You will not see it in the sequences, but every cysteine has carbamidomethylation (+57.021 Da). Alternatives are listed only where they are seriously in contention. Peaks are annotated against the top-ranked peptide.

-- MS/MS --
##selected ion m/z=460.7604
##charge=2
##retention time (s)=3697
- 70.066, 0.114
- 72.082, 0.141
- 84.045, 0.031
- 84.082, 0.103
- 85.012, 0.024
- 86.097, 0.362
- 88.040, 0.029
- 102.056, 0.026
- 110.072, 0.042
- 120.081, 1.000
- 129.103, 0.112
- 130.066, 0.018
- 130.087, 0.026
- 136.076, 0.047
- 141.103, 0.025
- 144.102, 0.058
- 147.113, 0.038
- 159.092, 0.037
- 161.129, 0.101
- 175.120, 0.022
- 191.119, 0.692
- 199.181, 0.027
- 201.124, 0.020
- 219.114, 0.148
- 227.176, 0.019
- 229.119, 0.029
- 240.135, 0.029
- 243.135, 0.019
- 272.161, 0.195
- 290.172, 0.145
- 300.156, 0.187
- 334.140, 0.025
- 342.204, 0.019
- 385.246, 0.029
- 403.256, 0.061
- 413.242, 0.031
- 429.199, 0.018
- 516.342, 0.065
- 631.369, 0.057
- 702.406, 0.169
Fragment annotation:
ion	m/z
Imm-F	120.08
a2	191.12
Imm-L/I	86.10
y2-H2O	272.16
ADL internal	300.16
y6	702.41
b2	219.11
y2	290.17
y1-H2O	129.10
Imm-K-NH3	84.08
y4	516.34
y3	403.26
y5	631.37
y1	147.11
ADLI internal	413.24
DL internal	229.12
Imm-D	88.04
y3-H2O	385.25
LI-CO internal	199.18
y1-NH3	130.09
FAD internal	334.14
DL-CO internal	201.12
DLI internal	342.20
LI internal	227.18
First choice: AFADLIE(+14.02)K (confidence 90%)
Modified residues: methylation on E7; Formula: C43H69N9O13; Theoretical neutral mass: 919.5015 Da; Share of listed intensity explained: 83%; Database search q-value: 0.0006

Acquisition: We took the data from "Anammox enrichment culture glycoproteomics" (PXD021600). The study's record names Candidatus Kuenenia stuttgartensis and Candidatus Brocadia sapporoensis. Sample conditions: material: enrichment culture biomass. The proteins had been digested by trypsin. Spectra from Q Exactive, fragmentation method HCD.